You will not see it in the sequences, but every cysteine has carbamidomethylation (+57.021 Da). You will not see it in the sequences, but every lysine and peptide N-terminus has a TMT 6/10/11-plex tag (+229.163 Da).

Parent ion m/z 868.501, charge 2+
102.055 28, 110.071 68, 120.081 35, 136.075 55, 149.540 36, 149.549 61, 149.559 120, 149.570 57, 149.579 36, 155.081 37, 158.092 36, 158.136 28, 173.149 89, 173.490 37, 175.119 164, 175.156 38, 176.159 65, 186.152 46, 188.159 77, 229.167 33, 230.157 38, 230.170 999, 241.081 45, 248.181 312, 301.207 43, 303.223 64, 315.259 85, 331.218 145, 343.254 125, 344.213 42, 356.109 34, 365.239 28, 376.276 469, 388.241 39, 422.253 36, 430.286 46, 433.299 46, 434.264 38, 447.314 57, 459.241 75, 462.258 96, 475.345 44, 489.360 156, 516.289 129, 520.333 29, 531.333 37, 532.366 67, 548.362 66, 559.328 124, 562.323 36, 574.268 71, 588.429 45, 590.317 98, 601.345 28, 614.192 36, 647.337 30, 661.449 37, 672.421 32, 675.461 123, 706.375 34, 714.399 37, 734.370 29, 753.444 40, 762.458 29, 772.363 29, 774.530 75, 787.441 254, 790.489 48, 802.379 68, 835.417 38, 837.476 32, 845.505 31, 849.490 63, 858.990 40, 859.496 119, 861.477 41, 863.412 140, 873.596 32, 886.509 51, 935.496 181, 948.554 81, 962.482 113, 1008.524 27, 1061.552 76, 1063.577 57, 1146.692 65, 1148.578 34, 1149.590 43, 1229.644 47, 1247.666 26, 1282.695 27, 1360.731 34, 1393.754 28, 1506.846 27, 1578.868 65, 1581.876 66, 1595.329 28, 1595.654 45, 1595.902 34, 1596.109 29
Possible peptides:
  TMQGSEVVSVLK (prob. 0.99)
Modified residues: only the fixed ones
Chemical formula: C70[13C]8H136N16[15N]2O23S
Calculated mass: 1734.9956 Da
Matched intensity: 42%
Residues whose order the peaks leave open: none
Annotated peaks: imm E (102.055); intact tag (230.170); a1 (303.223); b1 (331.218); y1 (376.276); a2 (434.264); b2 (462.258); y2 (489.360); a3 (562.323); y3 (588.429); b3 (590.317); b4 (647.337); y4 (675.461); a5 (706.375); b5 (734.370); y5 (774.530); a6 (835.417); prec-H2O 2+ (859.496); b6 (863.412); y6 (873.596); b7 (962.482); b8 (1061.552); y9 (1146.692); b9 (1148.578); b9 isotope (1149.590); b10-H2O (1229.644); b11 (1360.731)
Probable co-eluting peptide: LSEIDVSTEGVK (2+, m/z 868.00): b2 (430.286); y2 (475.345); y3 (532.366); b3 (559.328); y5 (762.458); b5 (787.441); y6 (849.490); b6 (886.509); y7 (948.554); y8 (1063.577)

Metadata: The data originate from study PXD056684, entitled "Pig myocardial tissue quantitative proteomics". Taxon: Sus scrofa domesticus. Sample details: strain: Large White; material: myocardial tissue. Cleaved with trypsin. Instrument used: Orbitrap Fusion. Fragmentation used: HCD.